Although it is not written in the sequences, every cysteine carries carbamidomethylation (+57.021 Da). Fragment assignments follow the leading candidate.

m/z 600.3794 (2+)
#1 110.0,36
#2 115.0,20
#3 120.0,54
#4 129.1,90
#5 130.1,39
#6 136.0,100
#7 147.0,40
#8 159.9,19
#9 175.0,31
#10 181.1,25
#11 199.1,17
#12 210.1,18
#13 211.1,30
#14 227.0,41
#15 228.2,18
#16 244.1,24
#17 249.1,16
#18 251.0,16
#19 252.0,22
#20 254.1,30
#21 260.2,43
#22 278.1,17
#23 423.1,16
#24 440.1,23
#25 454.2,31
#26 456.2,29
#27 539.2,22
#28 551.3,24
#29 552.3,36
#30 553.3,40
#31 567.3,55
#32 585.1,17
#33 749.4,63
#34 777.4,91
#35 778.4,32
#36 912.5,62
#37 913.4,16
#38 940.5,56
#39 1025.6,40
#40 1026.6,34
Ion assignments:
ion	m/z
y(1)	147.0
y(2)	260.2
y(3)	423.1
b(2)	244.1
b(4)	454.2
b(5)	567.3
b(7)	777.4
b(8)	940.5
y(1)-H2O	129.1
b(2)-NH3	227.0
imm. Y	136.0
b(7) 13C	778.4
Interpretation: SRPILPIYLK (99%)
Modified residues: none | Calculated mass: 1198.7438 Da | Mass error: +0.4 ppm | Explained intensity: 43% | Cleavages seen: 6 of 9 | Order taken from the database: S1-R2, P3-I4, P6-I7

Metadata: The peptides result from digestion with trypsin. Ions fragmented via HCD. Fragment m/z values are accurate only to about 0.5.